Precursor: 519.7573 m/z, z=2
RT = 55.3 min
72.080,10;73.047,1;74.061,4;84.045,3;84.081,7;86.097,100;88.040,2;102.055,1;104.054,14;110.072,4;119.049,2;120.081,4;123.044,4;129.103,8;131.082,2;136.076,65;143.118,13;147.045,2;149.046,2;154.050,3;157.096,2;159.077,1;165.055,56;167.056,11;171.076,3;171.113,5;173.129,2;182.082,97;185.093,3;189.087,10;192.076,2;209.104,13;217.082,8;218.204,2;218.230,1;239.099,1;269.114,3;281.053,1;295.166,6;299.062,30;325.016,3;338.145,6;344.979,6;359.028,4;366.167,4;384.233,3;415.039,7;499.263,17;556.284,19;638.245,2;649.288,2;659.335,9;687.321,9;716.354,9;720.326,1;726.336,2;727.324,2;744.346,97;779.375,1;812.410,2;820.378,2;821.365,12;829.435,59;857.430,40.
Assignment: RVQDGMGLY (confident)
Monoisotopic mass: 1037.4964 Da; Precursor error: +3.5 ppm; Intensity explained: 69%; Bonds covered: 6 of 8; Taxon: Homo sapiens; Order not fixed by the main ion series: R1-Q3
Ion assignments:
immonium V	72.080
immonium Q-NH3	84.045
immonium L/I	86.097
immonium D	88.040
immonium M	104.054
immonium Y	136.076
int GL-CO	143.118
int GL	171.113
y1	182.082
y2	295.166
b3	384.233
b4	499.263
b5	556.284
b6	687.321
a7	716.354
b7-H2O	726.336
b7-NH3	727.324
b7	744.346
a8	829.435
b8	857.430

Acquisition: The sample comes from Homo sapiens. The sample: extract: MHC class I immunoprecipitated peptides. The peptides went into the measurement without being digested by a protease. Instrument: orbitrap.